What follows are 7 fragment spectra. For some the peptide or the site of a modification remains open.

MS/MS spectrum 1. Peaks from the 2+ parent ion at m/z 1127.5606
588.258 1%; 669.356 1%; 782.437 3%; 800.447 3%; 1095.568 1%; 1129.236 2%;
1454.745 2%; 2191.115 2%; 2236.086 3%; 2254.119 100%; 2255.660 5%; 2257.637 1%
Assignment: DSNSLAYYNM(ox)ASGAVIHLALK
Assignment confidence: tentative
Could also be: n/a
Identified fragments:
588.258 → b6
1095.568 → prec-CH4SO++
2254.119 → prec

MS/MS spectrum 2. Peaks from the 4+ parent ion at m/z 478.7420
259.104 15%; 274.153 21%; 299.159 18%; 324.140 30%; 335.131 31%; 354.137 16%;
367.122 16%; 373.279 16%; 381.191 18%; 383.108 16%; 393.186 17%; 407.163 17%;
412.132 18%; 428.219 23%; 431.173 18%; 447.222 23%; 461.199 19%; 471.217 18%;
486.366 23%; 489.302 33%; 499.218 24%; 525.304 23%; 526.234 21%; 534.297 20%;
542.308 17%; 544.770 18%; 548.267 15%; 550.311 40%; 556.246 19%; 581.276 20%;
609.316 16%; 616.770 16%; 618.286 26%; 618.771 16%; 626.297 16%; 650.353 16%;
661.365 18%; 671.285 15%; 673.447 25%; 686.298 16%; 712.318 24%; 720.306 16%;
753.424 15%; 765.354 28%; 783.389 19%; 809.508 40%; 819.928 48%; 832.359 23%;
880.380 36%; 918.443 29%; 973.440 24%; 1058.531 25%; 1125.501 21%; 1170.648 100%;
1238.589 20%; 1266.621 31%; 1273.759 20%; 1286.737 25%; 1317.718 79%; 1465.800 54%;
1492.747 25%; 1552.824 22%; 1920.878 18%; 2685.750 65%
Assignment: SGESSFFSHHHWLLLK
Assignment confidence: fairly confident
Could also be: n/a
Mods: none; Formula: C90H126N24O23; Theoretical neutral mass: 1910.9428 Da; Precursor error: -2.0 ppm; Matched intensity: 26%; Source protein: XK-related protein 5 (Xkr5, Q5GH66); Residues: 394-409; Stretches of unproven order: S1-E3, S4-F6, H11-W12, L14-K16
Identified fragments:
373.279 → y3
486.366 → y4
809.508 → y6
542.308 → y8++
1170.648 → y9
1317.718 → y10
819.928 → y13++
650.353 → y10-H2O++
461.199 → int HHW
499.218 → int SHHH
550.311 → int HWLL

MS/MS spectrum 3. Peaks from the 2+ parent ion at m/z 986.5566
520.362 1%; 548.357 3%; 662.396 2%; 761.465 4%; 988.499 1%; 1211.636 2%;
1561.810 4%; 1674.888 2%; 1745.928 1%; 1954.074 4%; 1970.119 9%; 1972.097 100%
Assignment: LLALHNVSFVELLNAYR
Assignment confidence: fairly confident
Could also be: n/a
Mods: none; Formula: C92H146N24O24; Theoretical neutral mass: 1971.0942 Da; Precursor error: +2.3 ppm; Matched intensity: 89%; Source protein: Protein PML (Pml, Q60953); Residues: 806-822; Stretches of unproven order: S8-R17
Identified fragments:
1211.636 → y10
1561.810 → y13
1674.888 → y14
1745.928 → y15
548.357 → b5
662.396 → b6
761.465 → b7
520.362 → a5
1972.097 → prec

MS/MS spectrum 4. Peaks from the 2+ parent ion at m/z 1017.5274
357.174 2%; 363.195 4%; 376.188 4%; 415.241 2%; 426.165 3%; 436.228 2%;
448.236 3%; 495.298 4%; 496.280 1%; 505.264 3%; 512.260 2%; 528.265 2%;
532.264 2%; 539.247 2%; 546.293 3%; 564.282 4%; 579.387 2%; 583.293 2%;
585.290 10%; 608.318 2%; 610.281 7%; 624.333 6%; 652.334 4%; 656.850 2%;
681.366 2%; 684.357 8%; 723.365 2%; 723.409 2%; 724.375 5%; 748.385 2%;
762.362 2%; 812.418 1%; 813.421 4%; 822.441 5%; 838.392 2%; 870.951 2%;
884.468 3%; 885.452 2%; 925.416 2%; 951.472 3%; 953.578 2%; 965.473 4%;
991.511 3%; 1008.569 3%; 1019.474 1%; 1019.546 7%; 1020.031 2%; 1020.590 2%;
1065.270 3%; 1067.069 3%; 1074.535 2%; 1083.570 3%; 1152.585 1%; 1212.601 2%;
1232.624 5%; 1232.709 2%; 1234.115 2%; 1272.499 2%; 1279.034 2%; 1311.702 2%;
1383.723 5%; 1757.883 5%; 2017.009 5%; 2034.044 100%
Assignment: IYFDIAVESLAQVHC(cam)LR
Assignment confidence: confident
Could also be: n/a
Mods: carbamidomethylation on C15; Formula: C92H144N24O26S; Theoretical neutral mass: 2033.0404 Da; Precursor error: -0.1 ppm; Matched intensity: 54%; Source protein: tRNA (guanine(6)-N(2))-methyltransferase THUMP3 (Thumpd3, P97770); Residues: 75-91; Stretches of unproven order: I1-Y2, F3-D4, S9-A11, C15-R17
Identified fragments:
448.236 → y3
585.290 → y4
684.357 → y5
812.418 → y6
1083.570 → y9
1212.601 → y10
1311.702 → y11
1757.883 → y15
539.247 → b4
652.334 → b5
723.365 → b6
822.441 → b7
951.472 → b8
870.951 → y15-NH3++
624.333 → a5
2034.044 → prec

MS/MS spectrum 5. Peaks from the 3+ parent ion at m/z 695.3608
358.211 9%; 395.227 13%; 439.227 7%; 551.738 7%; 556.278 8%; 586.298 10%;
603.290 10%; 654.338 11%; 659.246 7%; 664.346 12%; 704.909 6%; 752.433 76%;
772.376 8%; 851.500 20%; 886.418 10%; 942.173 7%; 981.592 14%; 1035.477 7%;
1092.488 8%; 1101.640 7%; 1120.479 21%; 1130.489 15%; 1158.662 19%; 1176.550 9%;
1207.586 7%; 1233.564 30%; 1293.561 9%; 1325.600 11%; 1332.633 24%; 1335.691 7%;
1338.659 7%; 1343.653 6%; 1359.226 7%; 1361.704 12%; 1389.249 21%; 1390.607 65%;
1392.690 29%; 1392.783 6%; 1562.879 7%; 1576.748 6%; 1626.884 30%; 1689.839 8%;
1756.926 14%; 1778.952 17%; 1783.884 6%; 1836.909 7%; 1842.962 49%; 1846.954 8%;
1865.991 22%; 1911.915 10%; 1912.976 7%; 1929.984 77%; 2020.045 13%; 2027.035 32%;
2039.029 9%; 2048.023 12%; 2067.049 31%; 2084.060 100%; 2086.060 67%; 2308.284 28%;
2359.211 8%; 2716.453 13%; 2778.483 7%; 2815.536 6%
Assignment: GPSSEAM(ox)HLGHLVPFIFTK
Assignment confidence: confident
Could also be: n/a
Mods: oxidation on M7; Formula: C96H146N24O26S; Theoretical neutral mass: 2083.0561 Da; Precursor error: +2.2 ppm; Matched intensity: 52%; Source protein: Tryptophan--tRNA ligase, cytoplasmic (Wars1, P32921); Residues: 167-185; Stretches of unproven order: S4-E5, A6-M7, H8-L9, P14-F15, T18-K19
Identified fragments:
395.227 → y3
752.433 → y6
851.500 → y7
1101.640 → y9
1158.662 → y10
704.909 → y12++
1626.884 → y14
1842.962 → y16
1929.984 → y17
2027.035 → y18
1120.479 → b11
1233.564 → b12
1332.633 → b13
1576.748 → b15
1689.839 → b16
1836.909 → b17
1562.879 → y14-CH4SO
1778.952 → y16-CH4SO
1865.991 → y17-CH4SO
551.738 → b11-H2O++
1092.488 → a11
2084.060 → prec
358.211 → int PFI

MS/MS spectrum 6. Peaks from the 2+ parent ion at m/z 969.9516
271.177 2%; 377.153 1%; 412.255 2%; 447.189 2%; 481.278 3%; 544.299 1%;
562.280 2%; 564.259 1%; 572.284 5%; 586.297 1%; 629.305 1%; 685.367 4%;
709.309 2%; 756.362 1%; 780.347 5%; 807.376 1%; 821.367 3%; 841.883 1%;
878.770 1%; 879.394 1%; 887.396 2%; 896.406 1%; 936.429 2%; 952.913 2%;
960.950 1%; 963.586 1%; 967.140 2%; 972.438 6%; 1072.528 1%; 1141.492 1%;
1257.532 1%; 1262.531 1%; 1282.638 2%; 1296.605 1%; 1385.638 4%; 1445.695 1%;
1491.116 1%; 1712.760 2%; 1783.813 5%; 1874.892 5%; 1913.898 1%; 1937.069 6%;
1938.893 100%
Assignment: GVAALC(cam)IGGGM(ox)GVAM(ox)C(cam)VQR
Assignment confidence: fairly confident
Could also be: n/a
Mods: carbamidomethylation on C6, oxidation on M11, oxidation on M15 and carbamidomethylation on C16; Formula: C77H135N25O25S4; Theoretical neutral mass: 1937.8944 Da; Precursor error: -3.0 ppm; Matched intensity: 64%; Stretches of unproven order: G1-L5, G8-M11, G12-V13, C16-R19
Identified fragments:
562.280 → y4
709.309 → y5
780.347 → y6
936.429 → y8
412.255 → b5
572.284 → b6
685.367 → b7
960.950 → prec-H2O++
1938.893 → prec

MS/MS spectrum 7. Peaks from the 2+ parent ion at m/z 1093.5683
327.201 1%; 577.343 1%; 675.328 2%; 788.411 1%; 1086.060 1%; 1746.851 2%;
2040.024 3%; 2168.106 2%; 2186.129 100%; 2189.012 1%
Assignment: NVLLHQAGEIWHISASPADK
Assignment confidence: fairly confident
Could also be: n/a
Mods: none; Formula: C98H152N28O29; Theoretical neutral mass: 2185.1280 Da; Precursor error: -2.7 ppm; Matched intensity: 95%; Source protein: EARP and GARP complex-interacting protein 1 (Eipr1, Q8K0G5); Residues: 58-77; Stretches of unproven order: N1-L3, Q6-H12, S14-D19
Identified fragments:
675.328 → y7
788.411 → y8
1746.851 → y16
327.201 → b3
577.343 → b5
2040.024 → b19
2186.129 → prec

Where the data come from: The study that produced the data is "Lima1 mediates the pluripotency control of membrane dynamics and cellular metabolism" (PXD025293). Sample origin: Mus musculus. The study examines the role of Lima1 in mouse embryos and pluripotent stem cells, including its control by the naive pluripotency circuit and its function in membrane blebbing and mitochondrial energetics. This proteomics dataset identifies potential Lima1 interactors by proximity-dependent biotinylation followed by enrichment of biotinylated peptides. The proteins had been digested by trypsin. MS instrument: timsTOF Pro. Fragment peaks have been charge-reduced to 1+ wherever their charge could be determined.